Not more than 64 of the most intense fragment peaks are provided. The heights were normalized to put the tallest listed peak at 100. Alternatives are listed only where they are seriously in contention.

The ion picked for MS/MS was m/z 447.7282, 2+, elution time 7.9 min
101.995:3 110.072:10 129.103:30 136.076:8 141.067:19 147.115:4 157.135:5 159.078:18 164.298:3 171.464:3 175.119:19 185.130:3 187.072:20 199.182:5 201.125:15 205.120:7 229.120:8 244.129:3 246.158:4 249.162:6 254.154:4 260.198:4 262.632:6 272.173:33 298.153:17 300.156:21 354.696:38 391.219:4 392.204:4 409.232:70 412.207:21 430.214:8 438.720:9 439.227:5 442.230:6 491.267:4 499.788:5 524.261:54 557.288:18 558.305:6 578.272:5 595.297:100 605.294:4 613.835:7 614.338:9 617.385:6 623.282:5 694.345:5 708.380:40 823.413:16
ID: ADLADHPR
P(correct): 99%
Modifications: none
Molecular formula: C37H59N13O13
Backbone bonds with an ion: 7 of 7
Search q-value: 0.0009
Fragment ions: 175.119 = y1 | 272.173 = y2 | 409.232 = y3 | 524.261 = y4 | 262.632 = y4(2+) | 595.297 = y5 | 298.153 = y5(2+) | 708.380 = y6 | 354.696 = y6(2+) | 823.413 = y7 | 412.207 = y7(2+) | 187.072 = b2 | 300.156 = b3 | 623.282 = b6 | 391.219 = y3-H2O | 392.204 = y3-NH3 | 578.272 = y5-NH3 | 159.078 = a2 | 438.720 = precursor-H2O(2+) | 157.135 = int LA-CO | 185.130 = int LA | 201.125 = int DL-CO | 229.120 = int DL | 110.072 = immonium H

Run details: The origin of the sample is Desulfofundulus sp. TPOSR. Recorded for this sample: strain: TPOSR (DSM 110707); genome: GCF_011393055.1; material: cells; treatment: methanol (20 mM) as electron donor; time: mid-exponential phase. Enzymatic digestion was performed using trypsin. Instrument: Orbitrap Exploris 480; fragmentation: HCD.